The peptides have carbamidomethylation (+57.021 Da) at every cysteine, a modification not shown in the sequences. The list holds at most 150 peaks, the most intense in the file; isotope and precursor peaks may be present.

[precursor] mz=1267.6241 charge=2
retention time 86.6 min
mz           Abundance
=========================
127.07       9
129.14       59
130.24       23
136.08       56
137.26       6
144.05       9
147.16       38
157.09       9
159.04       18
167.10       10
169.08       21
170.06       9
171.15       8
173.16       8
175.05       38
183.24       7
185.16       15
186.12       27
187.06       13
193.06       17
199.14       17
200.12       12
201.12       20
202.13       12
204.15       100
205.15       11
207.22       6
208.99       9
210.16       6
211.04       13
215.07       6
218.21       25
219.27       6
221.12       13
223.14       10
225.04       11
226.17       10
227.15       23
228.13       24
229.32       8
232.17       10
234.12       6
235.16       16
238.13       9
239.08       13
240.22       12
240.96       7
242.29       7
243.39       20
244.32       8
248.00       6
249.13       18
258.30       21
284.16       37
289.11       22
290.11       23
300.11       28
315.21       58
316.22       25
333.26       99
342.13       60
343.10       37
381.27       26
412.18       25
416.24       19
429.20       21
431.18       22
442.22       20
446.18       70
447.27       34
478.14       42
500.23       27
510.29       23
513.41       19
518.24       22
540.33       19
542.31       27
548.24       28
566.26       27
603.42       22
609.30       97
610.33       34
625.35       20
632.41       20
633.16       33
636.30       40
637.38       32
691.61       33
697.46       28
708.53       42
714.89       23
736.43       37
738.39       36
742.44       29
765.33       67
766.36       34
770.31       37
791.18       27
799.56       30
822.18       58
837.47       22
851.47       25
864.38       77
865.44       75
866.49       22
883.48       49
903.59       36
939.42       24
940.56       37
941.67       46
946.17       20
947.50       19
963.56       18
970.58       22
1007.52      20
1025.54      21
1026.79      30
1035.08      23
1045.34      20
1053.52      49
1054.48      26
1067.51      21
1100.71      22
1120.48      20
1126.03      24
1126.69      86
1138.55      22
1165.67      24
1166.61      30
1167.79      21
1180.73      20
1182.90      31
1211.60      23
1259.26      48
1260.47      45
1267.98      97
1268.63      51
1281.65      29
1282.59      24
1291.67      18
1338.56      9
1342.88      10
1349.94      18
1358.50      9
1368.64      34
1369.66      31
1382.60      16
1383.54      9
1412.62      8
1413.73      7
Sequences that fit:
1. LGLPEDGFSHISTGGGASLEYLEGK (confidence 0.99)
Cleavages seen: 16 of 24
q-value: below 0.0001
Protein match: Phosphoglycerate kinase (pgk, A0QWW3)
Residues: 374-398
Species: Mycolicibacterium smegmatis
Annotated peaks:
m/z 129.14: y1-H2O
m/z 136.08: Y immonium
m/z 147.16: y1
m/z 171.15: b2
m/z 186.12: y2-H2O
m/z 204.15: y2
m/z 284.16: b3
m/z 333.26: y3
m/z 381.27: b4
m/z 446.18: y4
m/z 510.29: b5
m/z 609.30: y5
m/z 610.33: y5 M+1
m/z 625.35: b6
m/z 738.39: y6
m/z 851.47: y7
m/z 1025.54: a10
m/z 1053.52: b10
m/z 1054.48: b10 M+1
m/z 1126.03: y22^2
m/z 1138.55: a11
m/z 1166.61: b11
m/z 1167.79: b11 M+1
m/z 1180.73: y12
m/z 1281.65: y13
m/z 1282.59: y13 M+1
m/z 1368.64: y14
m/z 1369.66: y14 M+1

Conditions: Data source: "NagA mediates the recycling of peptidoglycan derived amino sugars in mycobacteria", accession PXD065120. organism=Mycolicibacterium smegmatis. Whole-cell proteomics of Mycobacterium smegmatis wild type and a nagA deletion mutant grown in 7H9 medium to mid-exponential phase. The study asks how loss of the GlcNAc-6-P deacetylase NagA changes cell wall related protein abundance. Sample details: material: whole cells; medium: Middlebrook 7H9; time: mid-exponential phase (OD600 0.8); genotype: nagA deletion mutant. enzyme=trypsin. Recorded on Orbitrap Fusion. Fragment m/z values are accurate only to about 0.5.